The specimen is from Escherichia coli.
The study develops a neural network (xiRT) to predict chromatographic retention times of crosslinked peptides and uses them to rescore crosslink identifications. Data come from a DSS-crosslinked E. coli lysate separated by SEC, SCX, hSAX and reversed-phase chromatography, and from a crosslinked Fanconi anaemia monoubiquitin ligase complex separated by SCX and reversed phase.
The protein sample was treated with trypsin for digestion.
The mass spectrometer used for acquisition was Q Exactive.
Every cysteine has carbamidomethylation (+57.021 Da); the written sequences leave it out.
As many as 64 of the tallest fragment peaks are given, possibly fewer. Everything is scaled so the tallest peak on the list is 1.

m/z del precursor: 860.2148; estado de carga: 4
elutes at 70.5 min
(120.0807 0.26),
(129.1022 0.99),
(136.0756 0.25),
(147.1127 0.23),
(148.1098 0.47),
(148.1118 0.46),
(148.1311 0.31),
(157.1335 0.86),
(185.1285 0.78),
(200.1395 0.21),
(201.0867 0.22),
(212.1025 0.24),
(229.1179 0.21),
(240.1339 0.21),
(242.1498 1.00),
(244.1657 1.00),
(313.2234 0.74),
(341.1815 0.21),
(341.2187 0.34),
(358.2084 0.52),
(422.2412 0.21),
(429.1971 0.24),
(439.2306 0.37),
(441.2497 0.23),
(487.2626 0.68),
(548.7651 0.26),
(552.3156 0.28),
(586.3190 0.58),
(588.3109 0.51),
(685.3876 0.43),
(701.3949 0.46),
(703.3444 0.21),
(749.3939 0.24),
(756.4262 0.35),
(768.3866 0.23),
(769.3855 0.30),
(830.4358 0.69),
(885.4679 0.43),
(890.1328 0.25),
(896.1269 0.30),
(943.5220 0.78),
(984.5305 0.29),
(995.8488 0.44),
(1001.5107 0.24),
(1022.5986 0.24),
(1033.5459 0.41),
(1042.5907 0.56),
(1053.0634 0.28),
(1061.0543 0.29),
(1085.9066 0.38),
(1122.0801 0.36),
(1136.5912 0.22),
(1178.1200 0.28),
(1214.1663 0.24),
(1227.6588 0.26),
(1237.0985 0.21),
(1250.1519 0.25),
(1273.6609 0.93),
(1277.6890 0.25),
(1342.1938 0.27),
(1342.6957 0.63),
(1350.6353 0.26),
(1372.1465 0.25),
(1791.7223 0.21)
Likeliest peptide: LAGVISTIHPTLDYAGFDRVDIVVEAVVENPK - fairly confident
Modifications: none; Theoretical neutral mass: 3436.8242 Da; Precursor error: +1.7 ppm; From protein: Fatty acid oxidation complex subunit alpha (fadB, P21177); Location: 374-405; Protein's organism: Escherichia coli; Precursor neutral mass: 3436.830 Da; Stretches of unproven order: L1-A2, I5-I8, P10-I22, V28-E29
Annotated peaks: immonium F (120.0807); y1-H2O (129.1022); immonium Y (136.0756); y1 (147.1127); a2 (157.1335); b2 (185.1285); b3 (242.1498); y2 (244.1657); a4 (313.2234); y3-NH3 (341.1815); b4 (341.2187); y3 (358.2084); int STIH (439.2306); y5 (586.3190); y6 (685.3876); y7 (756.4262); y8 (885.4679); y9 (984.5305); b22++ (1178.1200); b23++ (1227.6588); y23++ (1273.6609); y24++ (1342.1938); y24++ M+1 (1342.6957)